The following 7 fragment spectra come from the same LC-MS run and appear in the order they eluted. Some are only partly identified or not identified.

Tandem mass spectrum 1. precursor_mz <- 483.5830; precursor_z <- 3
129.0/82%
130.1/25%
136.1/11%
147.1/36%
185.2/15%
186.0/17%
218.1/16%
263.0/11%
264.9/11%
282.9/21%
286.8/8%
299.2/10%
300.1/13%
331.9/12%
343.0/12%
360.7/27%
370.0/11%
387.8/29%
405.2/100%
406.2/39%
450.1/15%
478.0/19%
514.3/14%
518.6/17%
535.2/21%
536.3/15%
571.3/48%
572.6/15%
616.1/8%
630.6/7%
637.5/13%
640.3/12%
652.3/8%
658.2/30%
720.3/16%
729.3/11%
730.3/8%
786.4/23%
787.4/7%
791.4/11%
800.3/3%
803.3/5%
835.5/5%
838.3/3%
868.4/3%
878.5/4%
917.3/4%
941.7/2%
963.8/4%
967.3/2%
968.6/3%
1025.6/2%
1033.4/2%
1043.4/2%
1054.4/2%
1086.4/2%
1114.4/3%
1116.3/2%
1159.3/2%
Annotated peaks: 147.1 [y1 +K]; 218.1 [y2 +A]; 406.2 [y4 +TS]; 535.2 [y5 +E]; 720.3 [y7 +GK]; 360.7 [y7++]; 791.4 [y8 +A]; 878.5 [y9 +S]; 571.3 [b5]; 658.2 [b6 +S]; 729.3 [b7 +A]; 786.4 [b8 +G]; 1043.4 [b10 +KE]; 616.1 [b12++ +TS]; 652.3 [b13++ +A]; 129.0 [y1-H2O]; 640.3 [b6-H2O]; 787.4 [b8 iso1]
Call: LREGN[+0.9840]SAGKETSAK
Assignment confidence: probable
Also possible: -
Modified residues: deamidation on N5; Precursor mass error: +0.3 ppm; Backbone bonds with an ion: 8 of 13

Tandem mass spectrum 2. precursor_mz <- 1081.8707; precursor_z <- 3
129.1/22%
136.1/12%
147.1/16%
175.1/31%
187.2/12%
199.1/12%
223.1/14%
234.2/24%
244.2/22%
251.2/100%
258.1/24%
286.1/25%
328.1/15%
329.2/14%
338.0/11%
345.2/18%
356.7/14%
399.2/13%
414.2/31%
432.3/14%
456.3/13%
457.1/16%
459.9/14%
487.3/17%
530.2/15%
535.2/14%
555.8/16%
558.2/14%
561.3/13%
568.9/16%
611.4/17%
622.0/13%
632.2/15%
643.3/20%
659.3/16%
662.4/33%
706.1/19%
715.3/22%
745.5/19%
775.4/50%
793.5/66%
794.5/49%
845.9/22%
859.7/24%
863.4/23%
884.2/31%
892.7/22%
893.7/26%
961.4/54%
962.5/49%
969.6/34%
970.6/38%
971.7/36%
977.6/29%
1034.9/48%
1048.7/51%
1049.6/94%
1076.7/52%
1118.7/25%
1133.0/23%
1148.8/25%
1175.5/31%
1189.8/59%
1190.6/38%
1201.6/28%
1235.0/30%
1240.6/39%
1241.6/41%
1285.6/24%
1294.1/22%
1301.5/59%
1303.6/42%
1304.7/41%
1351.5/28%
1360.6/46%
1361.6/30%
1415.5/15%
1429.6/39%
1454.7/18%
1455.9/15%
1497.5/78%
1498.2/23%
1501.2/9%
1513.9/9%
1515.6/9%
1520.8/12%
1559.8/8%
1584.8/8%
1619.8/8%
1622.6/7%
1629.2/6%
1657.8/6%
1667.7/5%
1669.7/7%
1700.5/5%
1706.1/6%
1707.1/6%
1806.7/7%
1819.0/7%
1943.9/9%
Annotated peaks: 175.1 [y1 +R]; 345.2 [y3 +VA]; 561.3 [y5 +TD]; 662.4 [y6 +T]; 775.4 [y7 +L]; 961.4 [y8 +W]; 1175.5 [y10 +TL]; 1303.6 [y11 +Q]; 1360.6 [y12 +G]; 845.9 [y15++ +TEV]; 1301.5 [y23++]; 1415.5 [y25++ +QT]; 1497.5 [y26++ +Y]; 251.2 [b2 +LH]; 414.2 [b3 +Y]; 643.3 [b5 +QT]; 1240.6 [b10]; 892.7 [b15++]; 1034.9 [b18++ +VGQ]; 1235.0 [b21++ +TLW]; 328.1 [y3-NH3]; 884.2 [b15-H2O++]; 1133.0 [b20-H2O++]; 223.1 [a2]; 1351.5 [y24++ or b11-NH3]; 136.1 [immonium Y]; 1304.7 [y11 iso1]; 1361.6 [y12 iso1]
Call: LHYQTPNK[+42.0106]SEQEGTEVGQTLWLTTDVAR
Assignment confidence: favoured
Also possible: -

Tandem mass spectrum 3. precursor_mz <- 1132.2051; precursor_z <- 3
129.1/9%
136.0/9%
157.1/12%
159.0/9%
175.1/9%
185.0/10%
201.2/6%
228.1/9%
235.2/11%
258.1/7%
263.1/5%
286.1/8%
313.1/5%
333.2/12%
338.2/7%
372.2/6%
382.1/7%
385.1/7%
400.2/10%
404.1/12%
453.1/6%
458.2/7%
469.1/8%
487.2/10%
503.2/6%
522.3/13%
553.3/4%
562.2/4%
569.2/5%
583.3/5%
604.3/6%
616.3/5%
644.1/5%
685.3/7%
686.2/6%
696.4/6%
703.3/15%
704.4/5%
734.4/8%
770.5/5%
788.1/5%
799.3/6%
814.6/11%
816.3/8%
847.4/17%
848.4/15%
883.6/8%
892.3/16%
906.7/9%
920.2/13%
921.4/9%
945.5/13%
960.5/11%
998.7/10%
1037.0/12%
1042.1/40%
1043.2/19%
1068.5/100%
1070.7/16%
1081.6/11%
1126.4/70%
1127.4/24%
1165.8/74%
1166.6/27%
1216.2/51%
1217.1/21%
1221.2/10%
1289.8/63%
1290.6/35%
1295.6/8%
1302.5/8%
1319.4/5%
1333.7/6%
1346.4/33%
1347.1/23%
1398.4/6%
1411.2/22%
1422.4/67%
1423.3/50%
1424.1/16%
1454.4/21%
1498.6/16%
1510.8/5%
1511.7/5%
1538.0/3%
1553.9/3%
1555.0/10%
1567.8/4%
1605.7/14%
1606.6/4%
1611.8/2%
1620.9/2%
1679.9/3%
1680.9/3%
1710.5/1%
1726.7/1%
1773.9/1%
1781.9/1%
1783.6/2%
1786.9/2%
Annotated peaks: 175.1 [y1 +R]; 1555.0 [y12]; 1165.8 [y19++]; 1216.2 [y20++ +T]; 1289.8 [y21++ +F]; 1346.4 [y22++ +I]; 1411.2 [y23++ +E]; 1605.7 [y27++]; 185.0 [b2 +SP]; 286.1 [b3 +T]; 400.2 [b4 +N]; 487.2 [b5 +S]; 703.3 [b7 +SE]; 816.3 [b8 +I]; 814.6 [b15++]; 385.1 [y3-H2O]; 382.1 [b4-H2O]; 469.1 [b5-H2O]; 799.3 [b8-NH3]; 945.5 [b9-H2O]; 258.1 [a3]; 372.2 [a4]; 157.1 [a2 or y1-H2O]; 1498.6 [b14 or y25++]; 1126.4 [parent-H2O+++]; 136.0 [immonium Y]; 159.0 [immonium W]; 704.4 [b7 iso1]
Call: SPTNSSEIFTPAHEENVRFIYEAWQ[+0.9840]GVER
Assignment confidence: uncertain
Also possible: SPTNSSEIFTPAHEEN[+0.9840]VRFIYEAWQGVER - outside chance; SPTNSSEIFTPAHEENVRFIYEAWQGVER as its M+1 isotope - outside chance
Protein's organism: Mus musculus

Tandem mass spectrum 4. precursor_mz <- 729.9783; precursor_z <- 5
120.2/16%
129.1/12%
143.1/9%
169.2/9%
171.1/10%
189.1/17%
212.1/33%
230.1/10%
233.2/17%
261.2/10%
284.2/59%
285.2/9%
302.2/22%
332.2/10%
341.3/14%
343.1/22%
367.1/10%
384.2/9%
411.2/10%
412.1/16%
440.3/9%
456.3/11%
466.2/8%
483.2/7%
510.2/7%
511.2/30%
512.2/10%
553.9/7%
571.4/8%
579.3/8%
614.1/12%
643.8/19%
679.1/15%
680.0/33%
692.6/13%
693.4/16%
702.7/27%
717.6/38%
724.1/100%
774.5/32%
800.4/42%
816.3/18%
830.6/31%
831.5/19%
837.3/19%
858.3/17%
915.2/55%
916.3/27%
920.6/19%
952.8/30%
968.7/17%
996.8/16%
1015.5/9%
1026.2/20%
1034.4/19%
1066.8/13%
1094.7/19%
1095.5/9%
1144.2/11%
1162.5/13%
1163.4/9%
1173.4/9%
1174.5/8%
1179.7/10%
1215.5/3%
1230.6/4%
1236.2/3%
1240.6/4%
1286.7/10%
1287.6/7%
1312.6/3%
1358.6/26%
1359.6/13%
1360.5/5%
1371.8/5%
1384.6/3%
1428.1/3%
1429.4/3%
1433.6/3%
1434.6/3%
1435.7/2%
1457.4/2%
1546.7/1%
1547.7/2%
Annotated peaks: 284.2 [y2 +HK]; 341.3 [y3 +G]; 440.3 [y4 +V]; 571.4 [y5 +M]; 1015.5 [y9]; 1162.5 [y10 +F]; 1358.6 [y12 +PV]; 680.0 [y12++]; 968.7 [y17++]; 1094.7 [y19++ +HN[+0.9840]]; 1144.2 [y20++ +V]; 1179.7 [y21++ +A]; 1236.2 [y22++ +I]; 1286.7 [y23++ +T]; 858.3 [y23+++]; 1371.8 [y25++ +GL]; 915.2 [y25+++]; 1428.1 [y26++ +I]; 952.8 [y26+++]; 1034.4 [y28+++ +NM]; 1066.8 [y29+++ +P]; 189.1 [b2 +ST]; 302.2 [b3 +I]; 129.1 [y1-H2O]; 171.1 [b2-H2O or y3++]; 1026.2 [y18++ or b28+++]; 120.2 [immonium F]; 1163.4 [y10 iso1]
Call: STIFPNMIGLTIAVHN[+0.9840]GRQHVPVFVTDEMVGHK
Assignment confidence: probable
Also possible: STIFPNMIGLTIAVHNGRQ[+0.9840]HVPVFVTDEMVGHK - outside chance
The site of the modification is ambiguous.
Modified residues: deamidation on N16; Precursor mass error: -1.2 ppm; Backbone bonds with an ion: 19 of 32

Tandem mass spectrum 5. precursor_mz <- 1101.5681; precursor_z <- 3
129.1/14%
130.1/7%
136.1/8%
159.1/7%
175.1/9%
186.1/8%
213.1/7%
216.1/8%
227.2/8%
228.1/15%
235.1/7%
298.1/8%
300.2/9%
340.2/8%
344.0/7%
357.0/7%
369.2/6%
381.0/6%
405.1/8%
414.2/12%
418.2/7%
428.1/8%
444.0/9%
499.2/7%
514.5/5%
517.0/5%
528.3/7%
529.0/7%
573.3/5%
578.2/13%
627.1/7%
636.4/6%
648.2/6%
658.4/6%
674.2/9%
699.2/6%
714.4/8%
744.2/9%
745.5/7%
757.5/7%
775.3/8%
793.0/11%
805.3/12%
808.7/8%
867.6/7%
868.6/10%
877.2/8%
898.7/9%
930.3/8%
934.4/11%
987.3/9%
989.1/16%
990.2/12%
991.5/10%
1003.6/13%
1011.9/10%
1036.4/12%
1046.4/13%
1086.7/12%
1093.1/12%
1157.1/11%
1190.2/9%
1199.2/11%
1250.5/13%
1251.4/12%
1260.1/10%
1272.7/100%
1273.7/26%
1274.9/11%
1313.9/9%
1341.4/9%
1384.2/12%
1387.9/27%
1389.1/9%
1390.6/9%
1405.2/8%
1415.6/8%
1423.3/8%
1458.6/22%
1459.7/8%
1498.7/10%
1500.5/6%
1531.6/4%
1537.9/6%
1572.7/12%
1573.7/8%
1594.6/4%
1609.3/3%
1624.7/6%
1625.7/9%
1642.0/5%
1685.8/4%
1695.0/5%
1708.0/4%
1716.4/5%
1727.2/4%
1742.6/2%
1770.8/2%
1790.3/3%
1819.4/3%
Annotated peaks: 175.1 [y1 +R]; 418.2 [y4 +VSG]; 1003.6 [y9]; 1572.7 [y14]; 1093.1 [y20++]; 1537.9 [y28++]; 1594.6 [y29++ +L]; 674.2 [b12++]; 987.3 [b18++]; 298.1 [b3-H2O]; 1036.4 [b19++ or y19++]; 1573.7 [y14 iso1]
Call: DLSDRLTGFLNNITLGELVNNQ[+0.9840]EVLDVSGR
Assignment confidence: uncertain
Also possible: DLSDRLTGFLNNITLGELVN[+0.9840]NQEVLDVSGR - outside chance; DLSDRLTGFLNNITLGELVNN[+0.9840]QEVLDVSGR - outside chance
The site of the modification is ambiguous.

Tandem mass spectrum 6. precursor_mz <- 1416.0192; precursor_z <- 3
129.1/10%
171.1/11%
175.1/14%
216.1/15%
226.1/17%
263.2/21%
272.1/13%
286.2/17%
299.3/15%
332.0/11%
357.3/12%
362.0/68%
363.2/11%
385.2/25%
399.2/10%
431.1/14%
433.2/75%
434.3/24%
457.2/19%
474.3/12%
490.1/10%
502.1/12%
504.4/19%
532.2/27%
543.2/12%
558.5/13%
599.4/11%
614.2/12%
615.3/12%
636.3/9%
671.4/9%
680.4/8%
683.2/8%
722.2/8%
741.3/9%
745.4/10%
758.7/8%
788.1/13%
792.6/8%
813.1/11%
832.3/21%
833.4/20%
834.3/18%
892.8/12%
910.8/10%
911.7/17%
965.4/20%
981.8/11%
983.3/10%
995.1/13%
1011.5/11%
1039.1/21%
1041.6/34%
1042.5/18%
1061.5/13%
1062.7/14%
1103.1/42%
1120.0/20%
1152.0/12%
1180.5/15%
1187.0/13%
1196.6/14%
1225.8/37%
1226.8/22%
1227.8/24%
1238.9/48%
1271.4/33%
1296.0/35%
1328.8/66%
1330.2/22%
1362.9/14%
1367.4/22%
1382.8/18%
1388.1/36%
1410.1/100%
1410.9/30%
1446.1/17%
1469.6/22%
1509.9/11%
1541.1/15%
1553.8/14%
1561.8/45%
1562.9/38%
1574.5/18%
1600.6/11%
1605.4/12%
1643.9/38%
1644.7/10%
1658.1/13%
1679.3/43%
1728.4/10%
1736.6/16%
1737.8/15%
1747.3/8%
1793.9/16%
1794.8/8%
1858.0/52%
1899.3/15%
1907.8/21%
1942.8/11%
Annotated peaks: 175.1 [y1 +R]; 832.3 [y7]; 474.3 [y8++ +D]; 1152.0 [y20++]; 1388.1 [y24++]; 1469.6 [y25++ +Y]; 1561.8 [y27++ +GQ]; 1643.9 [y28++ +Y]; 1679.3 [y29++ +A]; 1120.0 [y29+++]; 1736.6 [y30++ +D]; 1793.9 [y31++ +N]; 1858.0 [y33++ +GA]; 1238.9 [y33+++]; 1907.8 [y34++ +V]; 1296.0 [y35+++ +A]; 1328.8 [y36+++ +V]; 263.2 [b2 +FD]; 362.0 [b3 +V]; 433.2 [b4 +A]; 532.2 [b5 +V]; 1180.5 [b12]; 1600.6 [b29++]; 1942.8 [y35++ or b35++]; 1410.1 [parent-H2O+++]; 434.3 [b4 iso1]
Call: FDVAVGANDAYGQYDEN[+0.9840]LVQRVPKDVFMGVDELQVGMR
Assignment confidence: uncertain
Also possible: FDVAVGANDAYGQYDENLVQRVPKDVFMGVDELQ[+0.9840]VGMR - outside chance; FDVAVGANDAYGQ[+0.9840]YDENLVQRVPKDVFMGVDELQVGMR - outside chance
The site of the modification is ambiguous.

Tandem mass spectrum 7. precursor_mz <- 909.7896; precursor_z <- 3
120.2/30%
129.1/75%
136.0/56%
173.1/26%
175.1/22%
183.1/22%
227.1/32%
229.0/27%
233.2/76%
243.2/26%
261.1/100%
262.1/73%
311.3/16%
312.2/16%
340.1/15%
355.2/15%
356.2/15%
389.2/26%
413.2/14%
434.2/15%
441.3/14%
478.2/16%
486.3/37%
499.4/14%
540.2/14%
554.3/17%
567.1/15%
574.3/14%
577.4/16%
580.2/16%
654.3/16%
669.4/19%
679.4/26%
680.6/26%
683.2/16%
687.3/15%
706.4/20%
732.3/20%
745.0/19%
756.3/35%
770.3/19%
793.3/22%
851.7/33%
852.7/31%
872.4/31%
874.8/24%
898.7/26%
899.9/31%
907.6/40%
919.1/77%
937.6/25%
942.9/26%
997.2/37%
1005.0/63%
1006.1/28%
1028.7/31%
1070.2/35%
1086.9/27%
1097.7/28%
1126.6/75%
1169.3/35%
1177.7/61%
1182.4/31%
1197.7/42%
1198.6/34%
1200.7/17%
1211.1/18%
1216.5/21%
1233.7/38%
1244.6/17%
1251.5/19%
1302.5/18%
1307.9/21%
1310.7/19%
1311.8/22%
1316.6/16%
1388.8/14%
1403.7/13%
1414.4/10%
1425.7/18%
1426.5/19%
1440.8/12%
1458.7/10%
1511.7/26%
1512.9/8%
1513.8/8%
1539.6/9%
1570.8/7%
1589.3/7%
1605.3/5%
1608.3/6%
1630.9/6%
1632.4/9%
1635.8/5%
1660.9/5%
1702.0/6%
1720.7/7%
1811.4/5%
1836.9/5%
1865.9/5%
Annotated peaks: 175.1 [y1 +R]; 478.2 [y4 +TDS]; 577.4 [y5 +V]; 706.4 [y6 +E]; 997.2 [y8 +YK]; 499.4 [y8++]; 1197.7 [y10 +SL]; 1310.7 [y11 +I]; 1425.7 [y12 +D]; 770.3 [y13++ +L]; 1702.0 [y14 +Y]; 851.7 [y14++]; 1005.0 [y17++ +SGY]; 1126.6 [y19++ +NE]; 1233.7 [y21++ +LT]; 261.1 [b2 +LF]; 243.2 [b2-H2O]; 1511.7 [b13-H2O]; 756.3 [b13-H2O++]; 233.2 [a2]; 120.2 [immonium F]; 136.0 [immonium Y]; 1198.6 [y10 iso1]; 1426.5 [y12 iso1]; 1512.9 [b13-H2O iso1]
Call: LFLTNESGYYLDISLYKEVTDSR as its M+1 isotope
Assignment confidence: favoured
Also possible: LFLTN[+0.9840]ESGYYLDISLYKEVTDSR - outside chance
A deamidated peptide is hard to tell from a heavier isotope of the unmodified one.
Protein's organism: Mus musculus

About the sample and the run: For digestion, trypsin was used. Spectra were recorded on Orbitrap Fusion using HCD fragmentation. Fragments were measured at unit resolution, so match them within 0.5 m/z.